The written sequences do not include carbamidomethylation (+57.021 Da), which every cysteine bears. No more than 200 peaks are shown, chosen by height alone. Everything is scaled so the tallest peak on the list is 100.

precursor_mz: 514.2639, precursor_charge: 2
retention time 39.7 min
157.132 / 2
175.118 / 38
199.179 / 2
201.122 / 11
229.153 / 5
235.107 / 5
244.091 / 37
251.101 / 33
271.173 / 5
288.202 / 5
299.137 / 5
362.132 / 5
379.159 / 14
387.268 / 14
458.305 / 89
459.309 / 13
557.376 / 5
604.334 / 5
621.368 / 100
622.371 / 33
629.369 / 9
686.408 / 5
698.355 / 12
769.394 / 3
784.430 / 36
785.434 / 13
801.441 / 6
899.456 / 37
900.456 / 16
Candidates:
1. GADYYAVLR | 99%
Elemental formula: C47H70N12O14; Calculated monoisotopic mass: 1026.5134 Da; Precursor mass error: -0.2 ppm; Precursor neutral mass: 1026.513 Da; Residues the ladder does not order: G1-A2
Assigned peaks: y(1) at 175.118, y(2) at 288.202, y(3) at 387.268, y(4) at 458.305, y(5) at 621.368, y(6) at 784.430, y(7) at 899.456, b(3) at 244.091, y(2)-NH3 at 271.173, internal YA at 235.107, y(4) iso1 at 459.309, y(5) iso1 at 622.371, y(6) iso1 at 785.434, y(7) iso1 at 900.456

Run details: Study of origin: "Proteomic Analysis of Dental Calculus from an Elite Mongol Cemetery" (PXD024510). Conditions of this sample: organism: Homo sapiens; material: dental calculus (archaeological); extract: SP3 protein extraction, trypsin digest. The peptides result from digestion with trypsin. Recorded on Q Exactive.